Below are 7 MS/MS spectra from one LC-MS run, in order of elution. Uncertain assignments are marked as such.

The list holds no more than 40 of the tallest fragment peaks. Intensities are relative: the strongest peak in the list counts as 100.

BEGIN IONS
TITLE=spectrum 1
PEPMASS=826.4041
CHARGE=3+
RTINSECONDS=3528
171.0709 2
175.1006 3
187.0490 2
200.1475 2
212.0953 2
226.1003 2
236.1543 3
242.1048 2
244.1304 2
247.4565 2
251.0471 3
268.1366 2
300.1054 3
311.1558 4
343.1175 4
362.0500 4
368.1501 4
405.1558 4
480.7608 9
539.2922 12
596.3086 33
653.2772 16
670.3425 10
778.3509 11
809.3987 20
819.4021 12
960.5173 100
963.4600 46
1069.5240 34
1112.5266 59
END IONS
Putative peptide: GPVGPSGP[Oxidation]P[Oxidation]GKDGTSGHPGPIGPP[Oxidation]GPR (doubtful)
Neutral mass: 2476.190 Da
Peaks accounted for:
* 480.7608 = y10++
* 539.2922 = y5
* 596.3086 = y6
* 960.5173 = y10
* 963.4600 = y20++
* 1112.5266 = y24++

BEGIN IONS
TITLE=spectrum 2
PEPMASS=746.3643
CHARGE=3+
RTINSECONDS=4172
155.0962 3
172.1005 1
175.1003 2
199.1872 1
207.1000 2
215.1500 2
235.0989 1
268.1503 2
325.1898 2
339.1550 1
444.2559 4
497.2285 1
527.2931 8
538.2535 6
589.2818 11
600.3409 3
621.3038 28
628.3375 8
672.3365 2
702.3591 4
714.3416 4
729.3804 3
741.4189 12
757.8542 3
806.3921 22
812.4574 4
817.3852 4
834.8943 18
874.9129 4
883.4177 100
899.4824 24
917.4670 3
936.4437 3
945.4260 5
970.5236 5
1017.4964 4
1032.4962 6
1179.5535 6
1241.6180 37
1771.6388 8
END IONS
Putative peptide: GFPGLPGPSGEPGK[Methyl]QGPSGASGER (tentative)
Neutral mass: 2236.071 Da
Peaks accounted for:
* 621.3038 = y13++
* 702.3591 = b15-NH3++
* 714.3416 = y15++
* 757.8542 = y16++
* 806.3921 = y17++
* 817.3852 = y9
* 834.8943 = y18++
* 874.9129 = y19-NH3++
* 883.4177 = y19++
* 945.4260 = y10
* 1241.6180 = y13

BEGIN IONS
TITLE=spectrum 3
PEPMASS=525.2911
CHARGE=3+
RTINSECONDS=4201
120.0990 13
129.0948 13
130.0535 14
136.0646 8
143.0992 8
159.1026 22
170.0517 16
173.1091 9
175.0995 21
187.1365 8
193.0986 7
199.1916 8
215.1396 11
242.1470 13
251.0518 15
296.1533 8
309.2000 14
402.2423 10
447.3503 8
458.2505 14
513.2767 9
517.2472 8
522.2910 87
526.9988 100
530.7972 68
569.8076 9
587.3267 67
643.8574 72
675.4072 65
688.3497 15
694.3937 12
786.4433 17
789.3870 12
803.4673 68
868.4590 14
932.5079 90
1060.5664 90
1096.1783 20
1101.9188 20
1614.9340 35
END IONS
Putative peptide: WTLLQEQGTK[Methyl]TVR (leaning)
Neutral mass: 1572.851 Da
Peaks accounted for:
* 215.1396 = TL internal
* 242.1470 = LQ internal
* 402.2423 = y7++
* 458.2505 = y8-NH3++
* 587.3267 = y10++
* 675.4072 = y6
* 694.3937 = y12++
* 786.4433 = y7-NH3
* 803.4673 = y7
* 932.5079 = y8
* 1060.5664 = y9

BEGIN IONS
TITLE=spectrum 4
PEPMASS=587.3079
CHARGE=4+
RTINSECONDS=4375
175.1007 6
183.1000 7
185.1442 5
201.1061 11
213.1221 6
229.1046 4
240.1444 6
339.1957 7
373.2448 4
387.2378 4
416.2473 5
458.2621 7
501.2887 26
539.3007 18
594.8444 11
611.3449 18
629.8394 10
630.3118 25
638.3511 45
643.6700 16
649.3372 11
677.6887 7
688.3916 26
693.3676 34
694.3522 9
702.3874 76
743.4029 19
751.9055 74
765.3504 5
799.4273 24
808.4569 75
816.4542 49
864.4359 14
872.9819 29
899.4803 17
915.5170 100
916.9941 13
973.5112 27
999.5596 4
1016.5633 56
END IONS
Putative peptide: EVATNSELVQSGK[Methyl]SEISELRR (doubtful)
Neutral mass: 2345.202 Da
Peaks accounted for:
* 387.2378 = y6++
* 539.3007 = y14+++
* 594.8444 = y10++
* 611.3449 = y16+++
* 629.8394 = y11-NH3++
* 638.3511 = y11++
* 649.3372 = y17+++
* 693.3676 = y12-H2O++
* 702.3874 = y12++
* 743.4029 = y13-NH3++
* 751.9055 = y13++
* 808.4569 = y14++
* 872.9819 = y15++
* 973.5112 = y17++

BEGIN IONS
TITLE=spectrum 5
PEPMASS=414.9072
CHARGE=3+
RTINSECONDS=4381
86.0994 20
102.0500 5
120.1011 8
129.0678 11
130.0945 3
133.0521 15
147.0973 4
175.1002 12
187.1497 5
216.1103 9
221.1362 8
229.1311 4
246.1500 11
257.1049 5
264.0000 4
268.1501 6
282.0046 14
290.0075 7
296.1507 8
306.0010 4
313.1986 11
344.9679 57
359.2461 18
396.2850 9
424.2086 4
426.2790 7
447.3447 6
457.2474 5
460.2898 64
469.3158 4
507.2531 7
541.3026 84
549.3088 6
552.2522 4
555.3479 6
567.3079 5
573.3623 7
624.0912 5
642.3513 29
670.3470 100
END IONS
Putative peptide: [Carbamidomethyl]-RVLDELTLAR (leaning)
Neutral mass: 1241.700 Da
Peaks accounted for:
* 86.0994 = imm L/I
* 229.1311 = y2-NH3
* 246.1500 = y2
* 313.1986 = b2
* 359.2461 = y3
* 426.2790 = b3
* 457.2474 = y8-NH3++
* 460.2898 = y4
* 541.3026 = b4
* 555.3479 = y5-H2O
* 573.3623 = y5
* 642.3513 = a5
* 670.3470 = b5

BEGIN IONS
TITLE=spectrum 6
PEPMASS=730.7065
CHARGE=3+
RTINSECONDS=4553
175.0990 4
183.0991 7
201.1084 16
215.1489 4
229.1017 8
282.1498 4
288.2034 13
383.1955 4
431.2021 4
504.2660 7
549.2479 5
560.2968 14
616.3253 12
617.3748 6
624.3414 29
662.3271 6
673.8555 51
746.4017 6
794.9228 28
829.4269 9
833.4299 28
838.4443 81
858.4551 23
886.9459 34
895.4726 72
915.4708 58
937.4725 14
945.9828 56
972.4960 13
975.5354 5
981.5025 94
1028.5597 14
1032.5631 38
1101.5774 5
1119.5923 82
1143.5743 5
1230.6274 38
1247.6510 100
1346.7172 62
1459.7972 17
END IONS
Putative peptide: EVATNSELVQSGK[Methyl]SEISELR (fairly confident)
Precursor mass error: -9.1 ppm
Neutral mass: 2189.098 Da
Peaks accounted for:
* 288.2034 = y2
* 383.1955 = b4-H2O
* 504.2660 = y4
* 560.2968 = y10++
* 673.8555 = y12++
* 746.4017 = y6
* 794.9228 = y14++
* 829.4269 = y15-H2O++
* 833.4299 = y7
* 838.4443 = y15++
* 886.9459 = y16-NH3++
* 895.4726 = y16++
* 937.4725 = y17-NH3++
* 945.9828 = y17++
* 972.4960 = y18-H2O++
* 975.5354 = y8
* 981.5025 = y18++
* 1032.5631 = y9
* 1101.5774 = y10-H2O
* 1119.5923 = y10
* 1230.6274 = y11-NH3
* 1247.6510 = y11
* 1346.7172 = y12
* 1459.7972 = y13

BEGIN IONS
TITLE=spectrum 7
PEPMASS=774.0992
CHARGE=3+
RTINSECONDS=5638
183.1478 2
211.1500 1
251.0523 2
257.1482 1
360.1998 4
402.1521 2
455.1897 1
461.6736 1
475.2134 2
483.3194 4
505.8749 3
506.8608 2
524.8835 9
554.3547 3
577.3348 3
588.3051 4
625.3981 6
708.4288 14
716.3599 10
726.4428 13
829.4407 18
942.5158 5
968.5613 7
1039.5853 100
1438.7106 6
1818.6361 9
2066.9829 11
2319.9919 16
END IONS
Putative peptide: NK[Methyl]IIAATIENAQPILQIDNAR (fairly confident)
Precursor mass error: -6.6 ppm
Protein match: Keratin, type I cytoskeletal 16 (KRT16, P08779)
Neutral mass: 2319.276 Da
Peaks accounted for:
* 360.1998 = y3
* 475.2134 = y4
* 483.3194 = b4
* 554.3547 = b5
* 577.3348 = b11++
* 588.3051 = y5
* 625.3981 = b6
* 708.4288 = b7-H2O
* 716.3599 = y6
* 726.4428 = b7
* 829.4407 = y7
* 942.5158 = y8
* 968.5613 = b9
* 1039.5853 = y9

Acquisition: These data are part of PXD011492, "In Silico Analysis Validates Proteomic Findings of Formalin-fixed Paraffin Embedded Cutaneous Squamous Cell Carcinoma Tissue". In terms of species, the sample is from Homo sapiens. Sample details: material: skin tissue, formalin-fixed paraffin-embedded, laser-capture microdissected; clinical group: cutaneous squamous cell carcinoma tumor. Protein cleavage by trypsin. Acquisition was done on LTQ Orbitrap.